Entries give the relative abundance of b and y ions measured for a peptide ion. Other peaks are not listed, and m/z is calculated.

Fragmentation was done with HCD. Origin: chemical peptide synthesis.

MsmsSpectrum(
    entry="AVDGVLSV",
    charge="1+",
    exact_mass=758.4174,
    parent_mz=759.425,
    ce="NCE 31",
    mass=[118.086, 171.113, 205.118, 286.140, 318.202, 343.161, 442.230, 555.314, 642.346],
    h=[0.01, 0.17, 0.09, 0.14, 0.07, 1.00, 0.38, 0.06, 0.04],
    label=["y1", "b2", "y2", "b3", "y3", "b4", "b5", "b6", "b7"]
)

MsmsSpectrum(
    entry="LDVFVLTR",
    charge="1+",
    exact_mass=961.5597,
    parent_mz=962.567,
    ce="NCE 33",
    mass=[175.119, 229.118, 276.167, 328.187, 389.251, 475.255, 488.319, 574.324, 635.388, 687.408, 734.456],
    h=[0.19, 0.03, 0.04, 0.22, 0.04, 0.21, 0.04, 0.15, 0.03, 0.04, 1.00],
    label=["y1", "b2", "y2", "b3", "y3", "b4", "y4", "b5", "y5", "b6", "y6"]
)

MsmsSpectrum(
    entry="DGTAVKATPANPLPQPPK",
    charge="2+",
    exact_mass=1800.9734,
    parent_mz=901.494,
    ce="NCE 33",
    mass=[147.113, 244.166, 274.103, 341.218, 345.140, 444.209, 562.291, 566.330, 572.304, 643.341, 679.893, 744.389, 776.466, 890.509, 1026.521, 1058.599, 1159.647, 1230.684, 1236.658, 1358.779, 1461.770],
    h=[0.06, 0.20, 0.13, 1.00, 0.20, 0.11, 0.04, 0.24, 0.04, 0.10, 0.05, 0.14, 0.11, 0.05, 0.10, 0.22, 0.07, 0.15, 0.04, 0.11, 0.05],
    label=["y1", "y2", "b3", "y3", "b4", "b5", "b12++", "y5", "b6", "b7", "y13++", "b8", "y7", "y8", "b11", "y10", "y11", "y12", "b13", "y13", "b15"]
)

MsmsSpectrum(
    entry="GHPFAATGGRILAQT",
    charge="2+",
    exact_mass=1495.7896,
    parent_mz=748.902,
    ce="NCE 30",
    mass=[195.088, 248.124, 292.140, 319.161, 439.209, 510.246, 581.283, 589.825, 625.344, 651.862, 682.331, 689.373, 758.452, 815.473, 916.521, 987.558, 1058.595, 1205.664, 1249.680, 1302.716],
    h=[1.00, 0.04, 0.04, 0.01, 0.05, 0.06, 0.05, 0.01, 0.02, 0.14, 0.02, 0.04, 0.02, 0.10, 0.14, 0.16, 0.19, 0.08, 0.01, 0.60],
    label=["b2", "y2", "b3", "y3", "b4", "b5", "b6", "b12++", "b13++", "y13++", "b7", "b14++", "y7", "y8", "y9", "y10", "y11", "y12", "b13", "y13"]
)

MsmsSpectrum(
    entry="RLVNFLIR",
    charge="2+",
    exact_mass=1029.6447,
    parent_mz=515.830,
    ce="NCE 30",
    mass=[175.119, 242.156, 288.203, 315.690, 372.232, 483.304, 630.372, 662.398, 743.456, 761.467, 856.540, 874.551],
    h=[1.00, 0.04, 0.05, 0.07, 0.08, 0.12, 0.29, 0.12, 0.45, 0.20, 0.59, 0.35],
    label=["y1", "b4++", "y2", "b5++", "b6++", "b4", "b5", "y5", "b6", "y6", "b7", "y7"]
)

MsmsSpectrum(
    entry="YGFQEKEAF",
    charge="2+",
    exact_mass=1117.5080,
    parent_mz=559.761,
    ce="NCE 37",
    mass=[166.086, 221.092, 237.123, 312.155, 366.166, 368.160, 377.182, 441.703, 494.261, 496.219, 623.304, 625.262, 751.362, 753.357, 882.399, 898.430, 953.436, 955.452],
    h=[1.00, 0.56, 0.20, 0.02, 0.03, 0.06, 0.01, 0.02, 0.36, 0.08, 0.23, 0.07, 0.08, 0.02, 0.08, 0.03, 0.05, 0.08],
    label=["y1", "b2", "y2", "y5++", "y3", "b3", "b6++", "b7++", "y4", "b4", "y5", "b5", "y6", "b6", "b7", "y7", "b8", "y8"]
)

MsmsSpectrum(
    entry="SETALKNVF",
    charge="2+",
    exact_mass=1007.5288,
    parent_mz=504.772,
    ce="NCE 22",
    mass=[166.086, 217.082, 265.155, 318.130, 372.698, 379.198, 389.167, 396.734, 422.232, 461.256, 502.251, 507.293, 620.377, 630.346, 691.414, 744.389, 792.461, 843.457],
    h=[0.95, 0.82, 0.08, 0.20, 0.08, 0.02, 0.10, 0.18, 0.14, 0.02, 0.13, 0.22, 0.34, 0.08, 0.32, 0.40, 1.00, 0.96],
    label=["y1", "b2", "y2", "b3", "b7++", "y3", "b4", "y7++", "b8++", "y8++", "b5", "y4", "y5", "b6", "y6", "b7", "y7", "b8"]
)

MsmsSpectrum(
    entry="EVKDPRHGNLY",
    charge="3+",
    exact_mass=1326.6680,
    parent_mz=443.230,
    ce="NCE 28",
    mass=[182.081, 229.118, 285.150, 295.165, 357.213, 428.725, 460.241, 472.240, 517.262, 550.286, 573.804, 603.289, 759.390, 856.442],
    h=[0.44, 0.02, 0.01, 0.09, 0.03, 1.00, 0.03, 0.65, 0.23, 0.05, 0.15, 0.05, 0.02, 0.01],
    label=["y1", "b2", "b5++", "y2", "b3", "y7++", "b8++", "b4", "b9++", "y9++", "b10++", "y5", "y6", "y7"]
)

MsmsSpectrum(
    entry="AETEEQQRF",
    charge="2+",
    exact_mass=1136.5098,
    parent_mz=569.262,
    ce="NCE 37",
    mass=[166.086, 201.087, 302.135, 322.187, 431.177, 450.246, 578.305, 707.347, 836.390, 937.437, 1066.480],
    h=[0.04, 0.61, 0.09, 0.18, 0.01, 0.27, 0.50, 0.88, 0.52, 1.00, 0.04],
    label=["y1", "b2", "b3", "y2", "b4", "y3", "y4", "y5", "y6", "y7", "y8"]
)

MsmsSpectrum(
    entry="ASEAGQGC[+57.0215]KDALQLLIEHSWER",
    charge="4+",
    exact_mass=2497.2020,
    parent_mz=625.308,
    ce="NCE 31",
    mass=[159.076, 175.119, 288.119, 304.162, 357.670, 359.156, 422.191, 478.733, 490.241, 535.275, 577.273, 579.981, 591.817, 652.332, 655.846, 695.018, 712.388, 714.025, 715.341, 732.357, 737.704, 747.907, 775.371, 780.718, 805.420, 809.729, 843.374, 869.468, 956.458, 977.994, 1069.542, 1070.534, 1182.627, 1310.685],
    h=[0.54, 0.24, 0.18, 0.05, 0.18, 0.07, 0.08, 0.21, 0.10, 0.24, 0.29, 0.04, 0.27, 0.20, 0.16, 0.05, 0.10, 0.81, 0.18, 0.11, 1.00, 0.05, 0.33, 0.71, 0.12, 0.46, 0.49, 0.11, 0.48, 0.15, 0.24, 0.16, 0.10, 0.04],
    label=["b2", "y1", "b3", "y2", "y5++", "b4", "y6++", "y7++", "y3", "y8++", "y4", "y14+++", "y9++", "y16+++", "y10++", "y17+++", "y11++", "y18+++", "b14++", "b20+++", "y19+++", "y12++", "b21+++", "y20+++", "y13++", "y21+++", "y6", "y14++", "y7", "y16++", "y8", "y18++", "y9", "y10"]
)

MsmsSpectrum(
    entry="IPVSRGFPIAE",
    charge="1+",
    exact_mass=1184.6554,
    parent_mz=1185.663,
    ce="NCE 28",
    mass=[211.144, 310.213, 429.234, 553.346, 576.303, 610.367, 757.436, 789.425, 876.457, 967.572, 975.526, 1038.609, 1072.579],
    h=[0.11, 0.07, 0.32, 1.00, 0.05, 0.15, 0.41, 0.07, 0.11, 0.16, 0.20, 0.71, 0.08],
    label=["b2", "b3", "y4", "b5", "y5", "b6", "b7", "y7", "y8", "b9", "y9", "b10", "y10"]
)

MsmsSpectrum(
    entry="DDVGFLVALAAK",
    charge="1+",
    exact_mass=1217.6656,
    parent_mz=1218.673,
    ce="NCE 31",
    mass=[218.150, 289.187, 330.130, 387.151, 402.271, 473.308, 534.219, 572.377, 647.304, 685.461, 746.372, 817.409, 832.529, 889.551, 930.493, 988.619, 1001.530],
    h=[0.16, 0.20, 0.14, 0.31, 0.40, 0.66, 0.59, 0.38, 1.00, 0.15, 0.52, 0.61, 0.11, 0.09, 0.20, 0.22, 0.17],
    label=["y2", "y3", "b3", "b4", "y4", "y5", "b5", "y6", "b6", "y7", "b7", "b8", "y8", "y9", "b9", "y10", "b10"]
)

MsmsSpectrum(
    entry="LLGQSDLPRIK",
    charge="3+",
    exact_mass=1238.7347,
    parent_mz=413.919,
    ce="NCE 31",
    mass=[147.113, 227.175, 257.179, 260.197, 313.721, 371.235, 414.751, 416.298, 478.780, 490.780, 507.291, 513.351, 563.833, 626.435, 741.462, 828.494, 1013.574],
    h=[0.05, 0.15, 0.03, 0.02, 0.09, 0.02, 0.08, 0.05, 0.05, 0.02, 0.33, 0.99, 0.14, 0.53, 0.30, 1.00, 0.09],
    label=["y1", "b2", "y4++", "y2", "y5++", "y6++", "y7++", "y3", "y8++", "b9++", "y9++", "y4", "y10++", "y5", "y6", "y7", "y9"]
)

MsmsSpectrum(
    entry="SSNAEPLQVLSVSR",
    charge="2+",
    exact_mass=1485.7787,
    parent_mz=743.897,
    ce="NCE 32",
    mass=[175.071, 175.119, 262.151, 289.114, 360.151, 361.219, 448.251, 489.194, 499.803, 561.336, 660.404, 699.331, 788.462, 901.547, 998.599, 1127.642, 1198.679],
    h=[0.03, 0.03, 0.04, 0.10, 0.11, 0.02, 0.09, 0.06, 0.05, 0.09, 0.10, 0.01, 0.09, 0.04, 1.00, 0.14, 0.08],
    label=["b2", "y1", "y2", "b3", "b4", "y3", "y4", "b5", "y9++", "y5", "y6", "b7", "y7", "y8", "y9", "y10", "y11"]
)